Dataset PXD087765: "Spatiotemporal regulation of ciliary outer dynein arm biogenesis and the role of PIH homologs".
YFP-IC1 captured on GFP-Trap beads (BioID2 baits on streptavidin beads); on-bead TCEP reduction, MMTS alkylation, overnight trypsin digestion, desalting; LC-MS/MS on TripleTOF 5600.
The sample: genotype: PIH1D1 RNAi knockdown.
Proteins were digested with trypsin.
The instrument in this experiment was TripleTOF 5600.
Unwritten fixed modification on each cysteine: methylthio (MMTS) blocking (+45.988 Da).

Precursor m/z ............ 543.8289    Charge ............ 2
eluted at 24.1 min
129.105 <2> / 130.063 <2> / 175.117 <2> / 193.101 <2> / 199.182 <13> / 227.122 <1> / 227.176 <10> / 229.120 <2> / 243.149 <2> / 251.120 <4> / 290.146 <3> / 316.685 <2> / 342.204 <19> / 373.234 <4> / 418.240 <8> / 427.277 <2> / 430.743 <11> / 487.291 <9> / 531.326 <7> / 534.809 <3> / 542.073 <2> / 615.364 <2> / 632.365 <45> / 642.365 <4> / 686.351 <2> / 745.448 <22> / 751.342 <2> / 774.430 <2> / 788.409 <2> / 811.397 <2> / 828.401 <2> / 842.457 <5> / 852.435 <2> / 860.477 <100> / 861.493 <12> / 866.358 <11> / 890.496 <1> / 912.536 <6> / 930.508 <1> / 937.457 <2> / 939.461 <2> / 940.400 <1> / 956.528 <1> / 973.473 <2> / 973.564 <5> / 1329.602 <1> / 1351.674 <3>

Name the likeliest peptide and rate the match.
LIDITLKDR
Chance of being right: 99%

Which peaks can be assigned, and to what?
175.117: y1 | 290.146: y2 | 418.240: y3 | 531.326: y4 | 632.365: y5 | 316.685: y5++ | 745.448: y6 | 373.234: y6++ | 860.477: y7 | 430.743: y7++ | 973.564: y8 | 487.291: y8++ | 227.176: b2 | 342.204: b3 | 912.536: b8 | 615.364: y5-NH3 | 842.457: y7-H2O | 956.528: y8-NH3 | 199.182: a2 | 534.809: precursor-H2O++ | 229.120: internal ID | 861.493: y7 iso1

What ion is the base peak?
m/z 860.477 represents y7, namely the last 7 residues (DITLKDR), charge 1+.

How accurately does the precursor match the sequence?
Calculated m/z: 543.8295; error: -1.1 ppm.